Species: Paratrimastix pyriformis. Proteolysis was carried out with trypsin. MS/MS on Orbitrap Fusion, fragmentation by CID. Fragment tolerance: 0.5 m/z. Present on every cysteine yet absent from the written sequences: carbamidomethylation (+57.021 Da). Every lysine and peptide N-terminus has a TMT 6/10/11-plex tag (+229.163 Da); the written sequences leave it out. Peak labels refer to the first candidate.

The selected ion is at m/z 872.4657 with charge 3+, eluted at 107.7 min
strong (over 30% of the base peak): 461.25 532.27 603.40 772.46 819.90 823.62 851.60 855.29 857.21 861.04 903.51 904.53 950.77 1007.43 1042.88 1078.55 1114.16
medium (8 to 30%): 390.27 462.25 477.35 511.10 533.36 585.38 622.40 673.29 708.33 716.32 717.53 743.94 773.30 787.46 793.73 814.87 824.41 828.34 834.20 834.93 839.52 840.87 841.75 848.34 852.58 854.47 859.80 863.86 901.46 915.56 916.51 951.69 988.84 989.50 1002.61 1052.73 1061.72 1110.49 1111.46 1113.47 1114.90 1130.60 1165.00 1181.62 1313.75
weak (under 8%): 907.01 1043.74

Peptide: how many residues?
25 amino acid residues.

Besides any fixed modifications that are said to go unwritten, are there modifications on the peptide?
No modification to report.

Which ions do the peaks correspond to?
390.27 y4, 461.25 y5 +A, 532.27 y6 +A, 603.40 y7 +A, 716.32 y8 +L, 787.46 y9 +A, 915.56 y10 +Q, 1002.61 y11 +S, 1130.60 y12 +Q, 857.21 y18^2, 673.29 b5, 772.46 b6 +V, 903.51 b7 +M, 950.77 b17^2, 1042.88 b19^2 +LA, 1078.55 b20^2 +A, 585.38 y7-H2O or b4-NH3, 1007.43 y21^2 or b18^2, 462.25 y5 iso1, 533.36 y6 iso1, 773.30 b6 iso1, 904.53 b7 iso1

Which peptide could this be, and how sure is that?
ATSIAVMPASQQAQSQALAAATGGR, probability 0.99